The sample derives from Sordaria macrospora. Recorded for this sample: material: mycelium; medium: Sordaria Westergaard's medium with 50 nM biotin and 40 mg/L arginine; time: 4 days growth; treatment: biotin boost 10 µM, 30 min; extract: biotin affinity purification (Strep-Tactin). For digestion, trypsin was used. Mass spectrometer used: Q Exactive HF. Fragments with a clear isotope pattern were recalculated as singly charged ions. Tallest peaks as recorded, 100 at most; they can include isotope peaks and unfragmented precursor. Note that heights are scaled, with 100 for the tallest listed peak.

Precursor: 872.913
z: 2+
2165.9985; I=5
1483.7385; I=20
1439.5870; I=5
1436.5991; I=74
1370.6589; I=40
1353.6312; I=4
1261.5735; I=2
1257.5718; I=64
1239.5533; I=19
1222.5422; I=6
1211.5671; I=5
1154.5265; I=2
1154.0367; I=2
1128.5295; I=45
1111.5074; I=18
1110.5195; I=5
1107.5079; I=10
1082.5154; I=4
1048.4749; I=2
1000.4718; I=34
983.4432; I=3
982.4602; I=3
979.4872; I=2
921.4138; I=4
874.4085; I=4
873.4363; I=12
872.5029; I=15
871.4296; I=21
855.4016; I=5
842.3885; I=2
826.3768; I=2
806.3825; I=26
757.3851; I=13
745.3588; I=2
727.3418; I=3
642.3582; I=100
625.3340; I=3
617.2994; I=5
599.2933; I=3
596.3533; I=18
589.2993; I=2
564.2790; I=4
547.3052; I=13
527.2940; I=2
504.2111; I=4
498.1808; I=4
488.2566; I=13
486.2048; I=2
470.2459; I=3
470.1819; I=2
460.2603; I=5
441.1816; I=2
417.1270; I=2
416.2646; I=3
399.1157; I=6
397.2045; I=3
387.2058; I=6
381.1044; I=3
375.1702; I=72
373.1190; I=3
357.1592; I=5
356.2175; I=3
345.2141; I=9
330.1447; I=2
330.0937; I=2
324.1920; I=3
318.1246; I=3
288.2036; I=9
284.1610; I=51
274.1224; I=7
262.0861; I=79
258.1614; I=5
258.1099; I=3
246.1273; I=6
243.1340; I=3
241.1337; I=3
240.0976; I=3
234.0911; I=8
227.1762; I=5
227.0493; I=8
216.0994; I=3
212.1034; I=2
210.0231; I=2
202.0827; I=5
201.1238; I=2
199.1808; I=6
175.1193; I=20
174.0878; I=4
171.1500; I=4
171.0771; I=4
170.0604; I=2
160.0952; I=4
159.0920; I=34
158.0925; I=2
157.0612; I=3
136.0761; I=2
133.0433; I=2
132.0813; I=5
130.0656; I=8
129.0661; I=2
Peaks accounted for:
642.36  y5
262.09  b2
375.17  b3
1257.57  y10
1128.53  y9
1370.66  y11
1000.47  y8
1483.74  y12
175.12  y1
1239.55  y10-H2O
1111.51  y9-NH3
757.39  y6
488.26  b4
288.20  y2
234.09  a2
274.12  internal C[Carbamidomethyl]L
199.18  internal LL-CO
387.21  internal C[Carbamidomethyl]LL
246.13  internal C[Carbamidomethyl]L-CO
1110.52  y9-H2O
617.30  b5
227.18  internal LL
460.26  a4
357.16  b3-H2O
1353.63  y11-NH3
983.44  y8-NH3
982.46  y8-H2O
243.13  internal LE
599.29  b5-H2O
356.22  internal LLE
625.33  y5-NH3
470.25  b4-H2O
258.11  internal EQ
240.10  internal EQ-H2O
727.34  b6-H2O
416.26  y3
745.36  b6
527.29  y4-H2O
158.09  y1-NH3
133.04  imm C(cam)
589.30  a5
Candidate peptides:
* TC[Carbamidomethyl]LLEQENDPT[Formyl]QLR - 90%
Modified residues: carbamidomethylation on C2 and formylation on T11
Calculated mass: 1743.8098 Da
Matched intensity: 59%
Bonds covered: 10 of 13
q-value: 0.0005
Protein: Biotin carboxylase (SMACR_09567, A0A8S8ZG96)
Residues: 683-696
Residues whose order the peaks leave open: T1-C2, E7-N8, P10-T11